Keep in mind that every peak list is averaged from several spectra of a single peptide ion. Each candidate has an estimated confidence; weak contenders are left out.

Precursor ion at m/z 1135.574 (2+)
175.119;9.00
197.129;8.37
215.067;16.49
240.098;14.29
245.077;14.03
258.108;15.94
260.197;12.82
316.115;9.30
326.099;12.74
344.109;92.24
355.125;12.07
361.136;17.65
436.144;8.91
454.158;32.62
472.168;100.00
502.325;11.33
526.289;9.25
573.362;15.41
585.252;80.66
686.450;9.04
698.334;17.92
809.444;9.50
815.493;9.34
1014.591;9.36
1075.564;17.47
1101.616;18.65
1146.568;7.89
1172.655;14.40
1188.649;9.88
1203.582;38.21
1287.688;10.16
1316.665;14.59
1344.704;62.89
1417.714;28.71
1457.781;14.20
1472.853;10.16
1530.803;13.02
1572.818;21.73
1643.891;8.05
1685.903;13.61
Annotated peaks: y2 = 260.197, y4 = 502.325, y5 = 573.362, y6 = 686.450, y7 = 815.493, y9 = 1014.591, y10 = 1101.616, y11 = 1172.655, y12 = 1287.688, y13 = 1344.704, y14 = 1457.781, y15 = 1572.818, y16 = 1685.903, b2 = 215.067, b3 = 344.109, b4 = 472.168, b5 = 585.252, b6 = 698.334, b3-H2O = 326.099, b4-H2O = 454.158, a3 = 316.115, internal-EQ-H2O = 240.098, internal-DE = 245.077, internal-EQ = 258.108
Proposed peptide: (fo)-ADEQILDIGDASAQELAEILK (confident, 99%)
Intensity explained: 74%; Taxon: Escherichia coli; Order not shown by the fragments: A1-D2, A13-Q14, E18-I19, L20-K21

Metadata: Sample species: Escherichia coli. Method used for fragmentation: HCD.